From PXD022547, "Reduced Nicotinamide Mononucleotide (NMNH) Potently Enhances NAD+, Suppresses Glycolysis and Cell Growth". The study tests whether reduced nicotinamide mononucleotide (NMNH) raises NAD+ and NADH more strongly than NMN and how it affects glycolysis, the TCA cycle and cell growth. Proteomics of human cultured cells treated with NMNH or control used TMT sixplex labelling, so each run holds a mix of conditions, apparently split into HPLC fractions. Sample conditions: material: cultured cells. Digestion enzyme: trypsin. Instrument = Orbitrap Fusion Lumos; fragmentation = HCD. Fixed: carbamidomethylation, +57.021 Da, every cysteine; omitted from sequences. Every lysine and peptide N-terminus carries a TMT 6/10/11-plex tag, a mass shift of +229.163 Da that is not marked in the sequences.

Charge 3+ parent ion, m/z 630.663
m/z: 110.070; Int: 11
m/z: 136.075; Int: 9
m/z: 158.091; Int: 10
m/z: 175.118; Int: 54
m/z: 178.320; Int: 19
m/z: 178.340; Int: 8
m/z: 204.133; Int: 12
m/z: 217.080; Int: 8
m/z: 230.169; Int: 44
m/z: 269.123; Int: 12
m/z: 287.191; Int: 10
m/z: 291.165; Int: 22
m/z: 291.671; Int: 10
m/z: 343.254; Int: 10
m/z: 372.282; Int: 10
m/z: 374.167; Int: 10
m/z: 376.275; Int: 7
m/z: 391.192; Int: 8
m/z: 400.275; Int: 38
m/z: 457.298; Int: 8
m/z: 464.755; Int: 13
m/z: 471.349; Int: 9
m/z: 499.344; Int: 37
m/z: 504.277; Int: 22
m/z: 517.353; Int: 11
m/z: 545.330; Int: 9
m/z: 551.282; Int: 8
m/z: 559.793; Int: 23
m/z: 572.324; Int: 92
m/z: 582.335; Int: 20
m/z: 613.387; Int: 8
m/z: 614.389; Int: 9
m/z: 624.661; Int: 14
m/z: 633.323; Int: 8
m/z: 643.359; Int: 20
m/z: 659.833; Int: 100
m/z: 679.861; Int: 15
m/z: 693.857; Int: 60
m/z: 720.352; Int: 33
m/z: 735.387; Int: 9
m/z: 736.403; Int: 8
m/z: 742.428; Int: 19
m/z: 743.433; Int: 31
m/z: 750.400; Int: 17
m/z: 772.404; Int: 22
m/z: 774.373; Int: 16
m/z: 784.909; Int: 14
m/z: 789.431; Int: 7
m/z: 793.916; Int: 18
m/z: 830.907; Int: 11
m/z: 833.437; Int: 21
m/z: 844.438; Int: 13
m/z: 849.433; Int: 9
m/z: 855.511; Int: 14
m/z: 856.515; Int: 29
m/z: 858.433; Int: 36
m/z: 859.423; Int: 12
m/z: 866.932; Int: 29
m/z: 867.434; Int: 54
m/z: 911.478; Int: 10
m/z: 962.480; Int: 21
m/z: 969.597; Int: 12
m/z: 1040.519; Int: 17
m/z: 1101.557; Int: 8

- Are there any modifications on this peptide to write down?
  No modifications to list.

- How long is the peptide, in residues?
  The peptide has 14 residues.

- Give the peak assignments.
  * 158.09 = y(1)-NH3
* 175.12 = y(1)
* 217.08 = internal-SE
* 230.17 = intact tag
* 343.25 = b(1)
* 374.17 = y(3)-NH3
* 391.19 = y(3)
* 457.30 = b(2)
* 464.76 = b(6)^2
* 504.28 = y(4)
* 551.28 = y(9)-NH3^2
* 559.79 = y(9)^2
* 572.32 = b(3)
* 624.66 = prec-H2O^3
* 633.32 = y(5)
* 643.36 = b(4)
* 659.83 = y(11)^2
* 693.86 = b(10)^2
* 720.35 = y(6)
* 750.40 = b(11)^2
* 772.40 = b(5)
* 774.37 = y(13)^2
* 784.91 = b(12)-H2O^2
* 793.92 = b(12)^2
* 833.44 = y(7)
* 849.43 = b(13)-H2O^2
* 858.43 = b(13)^2
* 911.48 = b(6)-NH3
* 962.48 = y(8)
* 1040.52 = b(7)-NH3
* 1101.56 = y(9)-NH3

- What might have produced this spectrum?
    LNDAERELSEISER: 99%